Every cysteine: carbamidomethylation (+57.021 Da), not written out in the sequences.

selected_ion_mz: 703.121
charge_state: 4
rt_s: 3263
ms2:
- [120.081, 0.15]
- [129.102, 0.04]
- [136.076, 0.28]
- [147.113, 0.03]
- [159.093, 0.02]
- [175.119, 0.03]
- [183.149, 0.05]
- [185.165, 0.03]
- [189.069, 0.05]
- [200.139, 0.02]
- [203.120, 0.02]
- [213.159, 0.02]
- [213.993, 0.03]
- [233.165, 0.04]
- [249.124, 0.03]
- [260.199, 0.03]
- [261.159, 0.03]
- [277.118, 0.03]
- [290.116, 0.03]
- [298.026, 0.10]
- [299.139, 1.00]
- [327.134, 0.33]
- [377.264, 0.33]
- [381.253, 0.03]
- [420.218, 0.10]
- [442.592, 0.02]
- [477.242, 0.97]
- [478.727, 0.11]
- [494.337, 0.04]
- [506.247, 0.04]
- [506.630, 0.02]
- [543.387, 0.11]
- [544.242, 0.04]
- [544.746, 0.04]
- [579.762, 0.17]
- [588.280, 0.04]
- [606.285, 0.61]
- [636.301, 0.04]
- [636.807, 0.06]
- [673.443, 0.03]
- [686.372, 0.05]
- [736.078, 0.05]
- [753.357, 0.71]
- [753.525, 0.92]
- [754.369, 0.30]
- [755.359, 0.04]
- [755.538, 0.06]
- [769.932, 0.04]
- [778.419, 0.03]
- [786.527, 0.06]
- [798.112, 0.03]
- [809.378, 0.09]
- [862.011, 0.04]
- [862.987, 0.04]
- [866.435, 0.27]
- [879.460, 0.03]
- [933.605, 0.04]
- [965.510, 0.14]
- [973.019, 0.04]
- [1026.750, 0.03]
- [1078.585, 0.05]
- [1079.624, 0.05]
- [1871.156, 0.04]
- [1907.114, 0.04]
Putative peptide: MGTEPRHFMAIFKGKLVIFEGGTSR
ID confidence: 99%
Mods: none
Chemical formula: C127H201N35O33S2
Calculated mass: 2808.4567 Da
Intensity explained: 48%
Cleavages seen: 15 of 24
Protein's organism: Homo sapiens
Observed mass: 2808.455 Da
Fragment matches: 477.242 y5+ | 753.357 y7+ | 606.285 y6+ | 866.435 y8+ | 579.762 b10++ | 120.081 F immonium | 965.510 y9+ | 478.727 b8++ | 420.218 y4+ | 809.378 b7+ | 636.807 b11++ 13C | 189.069 b2+ | 686.372 b18+++ | 1078.585 y10+ | 544.746 b9++ 13C | 636.301 b11++ | 544.242 b9++ | 769.932 y14++ | 862.011 y16++ | 233.165 IF-CO internal | 588.280 y6-H2O+ | 175.119 y1+ | 778.419 b20+++ | 185.165 LV-CO internal | 277.118 FE internal | 290.116 b3+ | 249.124 FE-CO internal | 261.159 IF internal | 213.159 LV internal

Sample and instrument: The analysed material came from Homo sapiens. Enzyme used for proteolysis: trypsin. Fragmentation | HCD.